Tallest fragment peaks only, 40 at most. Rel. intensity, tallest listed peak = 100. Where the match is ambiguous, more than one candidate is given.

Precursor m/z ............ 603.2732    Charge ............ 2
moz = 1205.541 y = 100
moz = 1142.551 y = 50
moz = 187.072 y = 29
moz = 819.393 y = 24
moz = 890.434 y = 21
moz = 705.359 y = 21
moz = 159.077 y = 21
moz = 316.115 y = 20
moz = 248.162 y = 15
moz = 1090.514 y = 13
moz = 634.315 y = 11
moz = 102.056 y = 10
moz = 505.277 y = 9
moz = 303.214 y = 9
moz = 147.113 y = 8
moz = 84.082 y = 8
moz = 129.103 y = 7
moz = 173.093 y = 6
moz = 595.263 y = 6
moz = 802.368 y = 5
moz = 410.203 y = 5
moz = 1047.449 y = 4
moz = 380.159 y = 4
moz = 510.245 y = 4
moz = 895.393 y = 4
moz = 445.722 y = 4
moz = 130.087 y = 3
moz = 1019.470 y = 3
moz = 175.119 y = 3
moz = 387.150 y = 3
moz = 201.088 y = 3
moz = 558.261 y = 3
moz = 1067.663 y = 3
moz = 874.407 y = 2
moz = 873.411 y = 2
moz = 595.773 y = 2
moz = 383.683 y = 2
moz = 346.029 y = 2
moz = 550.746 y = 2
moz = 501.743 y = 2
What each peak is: {"84.082": "imm. K-NH3", "102.056": "imm. E", "129.103": "y1-H2O", "130.087": "y1-NH3", "147.113": "y1", "159.077": "a2", "173.093": "int AE-CO", "187.072": "b2", "201.088": "int AE", "303.214": "y2", "316.115": "b3", "387.150": "b4", "410.203": "y7 2+", "445.722": "y8 2+", "505.277": "y4", "510.245": "y9 2+", "634.315": "y5", "705.359": "y6", "802.368": "y7-NH3", "819.393": "y7", "873.411": "y8-NH3", "874.407": "y8-NH3 M+1", "890.434": "y8", "1019.470": "y9", "1090.514": "y10", "1205.541": "parent"}
Candidate: DAEANAESDRK (very high)
Elemental formula: C46H76N16O22 | Precursor mass error: -0.1 ppm | Cleavages seen: 9 of 10 | Measured neutral mass: 1204.532 Da

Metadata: The specimen is from Enterobacter cloacae. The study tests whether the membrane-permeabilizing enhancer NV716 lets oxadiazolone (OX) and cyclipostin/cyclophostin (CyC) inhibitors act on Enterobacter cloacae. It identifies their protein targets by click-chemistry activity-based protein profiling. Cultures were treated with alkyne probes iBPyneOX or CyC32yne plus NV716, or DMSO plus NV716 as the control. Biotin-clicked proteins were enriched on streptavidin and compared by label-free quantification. Sample details: strain: ATCC 23355; material: cell lysate; extract: streptavidin enrichment of click-labelled proteins. Protease used: trypsin. The instrument used was Q Exactive Plus. Multiply charged fragments may be listed at their singly charged m/z, since the data were charge-deconvoluted.